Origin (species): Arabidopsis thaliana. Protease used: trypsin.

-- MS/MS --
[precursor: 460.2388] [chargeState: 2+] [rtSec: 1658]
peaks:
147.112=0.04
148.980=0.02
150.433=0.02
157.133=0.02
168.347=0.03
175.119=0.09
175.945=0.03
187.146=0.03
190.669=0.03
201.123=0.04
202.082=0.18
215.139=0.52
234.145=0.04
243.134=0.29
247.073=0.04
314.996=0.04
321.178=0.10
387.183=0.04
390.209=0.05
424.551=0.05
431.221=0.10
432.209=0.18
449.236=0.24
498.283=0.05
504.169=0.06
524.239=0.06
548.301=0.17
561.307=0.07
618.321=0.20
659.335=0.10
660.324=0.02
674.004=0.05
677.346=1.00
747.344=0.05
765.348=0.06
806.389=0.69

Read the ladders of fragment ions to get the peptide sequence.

The precursor, m/z 460.2388 with charge state 2+, has neutral mass 918.463 Da.

Starting from water plus a proton (19.018), the y series reads from the C-terminus:
y1 147.112: +128.094 = K
y2 234.145: +87.033 = S
y3 321.178: +87.033 = S
y4 449.236: +128.058 = Q
y5 548.301: +99.065 = V
y6 677.346: +129.045 = E
y7 806.389: +129.043 = E
How far from the last y ion to MH+? 113.08 = L/I

The sequence assigned to this spectrum is LEEVQSSK, and its computed mass is 918.466 Da. The ladders do not distinguish L from I.

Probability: 0.99
Peak annotations: 147.112: y1 | 234.145: y2 | 321.178: y3 | 449.236: y4 | 548.301: y5 | 677.346: y6 | 806.389: y7 | 243.134: b2 | 431.221: y4-H2O | 432.209: y4-NH3 | 659.335: y6-H2O | 660.324: y6-NH3 | 215.139: a2